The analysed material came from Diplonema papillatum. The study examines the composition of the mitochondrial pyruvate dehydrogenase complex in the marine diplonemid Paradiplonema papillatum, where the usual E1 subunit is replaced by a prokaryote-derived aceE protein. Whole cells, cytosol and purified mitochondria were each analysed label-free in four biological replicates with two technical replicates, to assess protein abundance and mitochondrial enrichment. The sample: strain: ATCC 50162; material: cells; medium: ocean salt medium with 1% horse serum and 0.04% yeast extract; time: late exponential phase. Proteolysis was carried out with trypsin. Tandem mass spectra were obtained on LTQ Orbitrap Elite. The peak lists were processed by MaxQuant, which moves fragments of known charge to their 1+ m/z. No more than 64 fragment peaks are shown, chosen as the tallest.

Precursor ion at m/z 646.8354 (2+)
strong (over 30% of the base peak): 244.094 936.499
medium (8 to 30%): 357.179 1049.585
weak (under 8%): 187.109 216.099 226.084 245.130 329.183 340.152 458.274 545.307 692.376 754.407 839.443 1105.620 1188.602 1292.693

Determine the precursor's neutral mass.
In daltons, 1291.656, from (m/z − 1.00728) × 2.

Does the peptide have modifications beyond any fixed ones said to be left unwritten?
Nope.

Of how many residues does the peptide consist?
Residues: 11.

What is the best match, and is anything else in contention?
- NELPFFSSPVR: confident

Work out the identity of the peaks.
458.274 y4
545.307 y5
692.376 y6
839.443 y7
936.499 y8
1049.585 y9
244.094 b2
357.179 b3
226.084 b2-H2O
340.152 b3-NH3
216.099 a2
329.183 a3
245.130 internal PF

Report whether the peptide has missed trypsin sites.
Count: 0.

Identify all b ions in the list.
b2 and b3.

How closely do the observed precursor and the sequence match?
The error is +0.1 ppm relative to the theoretical m/z of 646.8353.